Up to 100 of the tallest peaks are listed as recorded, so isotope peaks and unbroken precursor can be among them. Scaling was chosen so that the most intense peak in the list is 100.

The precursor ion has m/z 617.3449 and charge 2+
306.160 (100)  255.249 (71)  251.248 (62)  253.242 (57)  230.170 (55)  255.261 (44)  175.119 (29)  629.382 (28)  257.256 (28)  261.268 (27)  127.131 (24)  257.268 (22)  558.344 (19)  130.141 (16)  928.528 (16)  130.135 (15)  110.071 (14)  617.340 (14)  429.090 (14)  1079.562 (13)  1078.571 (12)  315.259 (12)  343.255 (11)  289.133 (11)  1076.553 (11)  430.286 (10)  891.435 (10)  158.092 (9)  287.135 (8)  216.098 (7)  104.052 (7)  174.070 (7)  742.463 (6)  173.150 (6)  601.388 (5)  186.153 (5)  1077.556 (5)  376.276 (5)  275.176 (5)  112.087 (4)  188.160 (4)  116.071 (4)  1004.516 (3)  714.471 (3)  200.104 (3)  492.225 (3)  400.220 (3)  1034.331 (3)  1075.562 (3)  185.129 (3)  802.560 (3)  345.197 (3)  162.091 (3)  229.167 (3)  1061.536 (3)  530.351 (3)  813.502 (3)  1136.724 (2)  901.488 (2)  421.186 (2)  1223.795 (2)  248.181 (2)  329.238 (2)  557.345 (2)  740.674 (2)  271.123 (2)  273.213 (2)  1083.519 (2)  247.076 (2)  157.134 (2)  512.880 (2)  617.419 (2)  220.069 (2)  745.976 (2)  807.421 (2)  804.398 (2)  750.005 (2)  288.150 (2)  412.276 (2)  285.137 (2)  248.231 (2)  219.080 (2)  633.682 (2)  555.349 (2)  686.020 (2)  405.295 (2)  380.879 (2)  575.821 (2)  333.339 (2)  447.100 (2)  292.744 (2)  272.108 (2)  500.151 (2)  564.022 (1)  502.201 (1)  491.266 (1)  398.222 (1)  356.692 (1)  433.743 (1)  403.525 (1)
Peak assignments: 104.052: M immonium, 112.087: R-NH3 immonium, 127.131: reporter ion, 130.135: reporter ion, 130.141: reporter ion, 158.092: y1-NH3+, 175.119: y1+, 230.170: tag ion, 287.135: internal SQA, 288.150: y2-H2O+, 289.133: y2-NH3+, 306.160: y2+, 315.259: a1+, 343.255: b1+, 400.220: internal SQAL, 412.276: b2-H2O+, 421.186: y3+, 430.286: b2+, 492.225: y4+, 530.351: a3+, 558.344: b3+, 601.388: a4+, 617.340: prec++, 629.382: b4+, 714.471: a5+, 742.463: b5+, 804.398: y7+, 813.502: b6+, 891.435: y8+, 928.528: b7+
Best hit: [TMT6plex]-LSQALADMR
Probability correct: 99%
Modifications: a TMT 6/10/11-plex tag on the N-terminus
Error: +0.2 ppm
Share of listed intensity explained: 45%
Cleavages seen: 8 of 8
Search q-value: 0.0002
From protein: Lamin B1 (A0A3Q2D1P1)
Protein positions: 239-247
Precursor neutral mass: 1232.675 Da

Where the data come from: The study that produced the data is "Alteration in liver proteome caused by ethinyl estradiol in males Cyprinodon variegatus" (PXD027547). Biological source: Cyprinodon variegatus. Experimental condition: run type: fraction series; material: liver; sex: male; TMT mix: 5 ethinyl estradiol 100 ng/L pools and 5 solvent control (DMSO) pools; time: 7 days exposure. Cleaved with trypsin. Spectrometer: LTQ Orbitrap Elite.